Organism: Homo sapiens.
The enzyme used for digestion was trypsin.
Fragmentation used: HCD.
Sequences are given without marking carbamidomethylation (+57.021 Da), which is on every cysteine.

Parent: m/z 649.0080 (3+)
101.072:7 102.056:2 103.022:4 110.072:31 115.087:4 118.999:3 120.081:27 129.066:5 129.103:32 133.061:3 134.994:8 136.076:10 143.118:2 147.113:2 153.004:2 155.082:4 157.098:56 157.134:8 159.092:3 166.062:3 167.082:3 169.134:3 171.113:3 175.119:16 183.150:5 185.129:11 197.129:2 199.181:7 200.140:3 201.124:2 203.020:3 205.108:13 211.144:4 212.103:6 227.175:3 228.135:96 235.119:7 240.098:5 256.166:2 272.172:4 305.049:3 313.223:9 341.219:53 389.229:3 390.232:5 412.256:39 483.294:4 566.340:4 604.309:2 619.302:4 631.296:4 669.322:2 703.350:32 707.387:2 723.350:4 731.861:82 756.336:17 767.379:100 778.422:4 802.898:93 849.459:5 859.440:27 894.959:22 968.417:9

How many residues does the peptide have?
18 amino acid residues.

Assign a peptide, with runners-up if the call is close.
[Carbamyl]-LALAAGPALRPDMSYAER
Conf.: 99%

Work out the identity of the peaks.
y(1) 175.12 | y(6) 756.34 | y(8) 968.42 | y(10)²⁺ 619.30 | y(12)²⁺ 703.35 | y(13)²⁺ 731.86 | y(14)²⁺ 767.38 | y(15)²⁺ 802.90 | y(16)²⁺ 859.44 | y(17)²⁺ 894.96 | b(1) 157.10 | b(2) 228.14 | b(3) 341.22 | b(4) 412.26 | b(5) 483.29 | y(13)-NH3²⁺ 723.35 | a(1) 129.10 | a(2) 200.14 | a(3) 313.22 | internal AG-CO 101.07 | internal AG 129.07 | internal GP 155.08 | internal AL-CO 157.13 | internal AL 185.13 | internal ALA 256.17 | imm E 102.06 | imm Y 136.08

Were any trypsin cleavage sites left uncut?
Zero.

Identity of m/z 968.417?
The signal at m/z 968.417 is annotated y(8): the last 8 residues (PDMSYAER), charge 1+.